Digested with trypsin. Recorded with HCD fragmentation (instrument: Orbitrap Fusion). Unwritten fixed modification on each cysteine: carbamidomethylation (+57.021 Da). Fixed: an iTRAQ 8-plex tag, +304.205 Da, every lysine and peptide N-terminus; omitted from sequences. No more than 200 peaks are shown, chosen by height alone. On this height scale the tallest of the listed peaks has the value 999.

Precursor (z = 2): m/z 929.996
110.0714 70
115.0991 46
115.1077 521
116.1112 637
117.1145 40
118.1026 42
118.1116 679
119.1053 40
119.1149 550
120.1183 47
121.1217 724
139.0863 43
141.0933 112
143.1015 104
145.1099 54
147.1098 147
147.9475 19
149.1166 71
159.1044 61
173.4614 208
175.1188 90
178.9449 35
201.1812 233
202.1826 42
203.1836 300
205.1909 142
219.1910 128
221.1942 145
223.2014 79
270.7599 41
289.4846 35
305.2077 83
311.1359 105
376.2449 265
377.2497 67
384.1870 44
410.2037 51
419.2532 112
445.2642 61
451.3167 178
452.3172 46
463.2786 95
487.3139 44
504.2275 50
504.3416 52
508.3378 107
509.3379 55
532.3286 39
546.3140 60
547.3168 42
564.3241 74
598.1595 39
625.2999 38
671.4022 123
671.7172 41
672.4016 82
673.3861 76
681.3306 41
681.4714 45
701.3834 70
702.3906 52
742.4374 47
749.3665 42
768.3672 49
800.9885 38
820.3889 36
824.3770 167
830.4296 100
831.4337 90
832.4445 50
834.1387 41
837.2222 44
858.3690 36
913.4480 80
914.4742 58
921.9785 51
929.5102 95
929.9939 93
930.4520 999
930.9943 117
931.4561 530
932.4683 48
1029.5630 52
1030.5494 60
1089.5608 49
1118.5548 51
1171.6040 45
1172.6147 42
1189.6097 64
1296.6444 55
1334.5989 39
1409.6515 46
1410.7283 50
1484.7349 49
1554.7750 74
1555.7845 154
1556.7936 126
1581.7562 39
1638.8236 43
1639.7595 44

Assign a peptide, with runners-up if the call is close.
  ASTHETWAYGK (confidence 99%)

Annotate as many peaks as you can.
ion	m/z
y1 +K	451.3167
y2 +G	508.3378
y3 +Y	671.4022
y4 +A	742.4374
y6 +TW	1029.5630
b1 +A	376.2449
b2 +S	463.2786
b3 +T	564.3241
b4 +H	701.3834
b5 +E	830.4296
b2-H2O	445.2642
b3-H2O	546.3140
a4	673.3861
prec 2+	929.9939
imm H	110.0714
reporter ion	115.1077
reporter ion	116.1112
reporter ion	117.1145
reporter ion	118.1026
reporter ion	118.1116
reporter ion	119.1053
reporter ion	119.1149
reporter ion	120.1183
reporter ion	121.1217
b1 iso1	377.2497
y1 iso1	452.3172
y2 iso1	509.3379
b3-H2O iso1	547.3168
y3 iso1	672.4016
b4 iso1	702.3906
b5 iso1	831.4337
b5 iso2	832.4445

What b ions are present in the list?
b1, b2, b3, b4 and b5.

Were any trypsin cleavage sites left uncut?
Missed sites: 0.

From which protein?
Actinin alpha 2 (ACTN2, A0A8D1QD64), residues 410 to 420.

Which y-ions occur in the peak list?
y1, y2, y3, y4 and y6.